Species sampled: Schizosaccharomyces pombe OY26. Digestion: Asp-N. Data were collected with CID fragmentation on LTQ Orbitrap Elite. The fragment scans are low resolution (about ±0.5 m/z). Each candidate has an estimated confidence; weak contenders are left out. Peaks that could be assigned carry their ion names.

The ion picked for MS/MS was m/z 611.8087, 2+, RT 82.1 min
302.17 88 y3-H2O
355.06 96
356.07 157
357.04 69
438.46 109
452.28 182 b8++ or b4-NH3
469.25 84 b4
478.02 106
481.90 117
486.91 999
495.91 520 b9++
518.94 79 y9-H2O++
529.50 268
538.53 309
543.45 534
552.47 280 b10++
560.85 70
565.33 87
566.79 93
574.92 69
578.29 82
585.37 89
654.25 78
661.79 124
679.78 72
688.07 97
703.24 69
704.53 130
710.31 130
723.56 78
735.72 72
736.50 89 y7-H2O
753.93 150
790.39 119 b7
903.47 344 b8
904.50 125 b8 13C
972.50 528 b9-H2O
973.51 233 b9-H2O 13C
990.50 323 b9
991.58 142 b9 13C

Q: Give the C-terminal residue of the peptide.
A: It is threonine (T).

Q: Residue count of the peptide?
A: 11 amino acid residues.

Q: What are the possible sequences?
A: PAYHSSFLSLT
Conf.: confident

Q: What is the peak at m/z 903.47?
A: At m/z 903.47: b8, corresponding to the first 8 residues (PAYHSSFL), charge 1+.

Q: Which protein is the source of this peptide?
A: Actin-related protein 2/3 complex subunit 3 (arc3, Q9Y7J4), residues 2 to 12.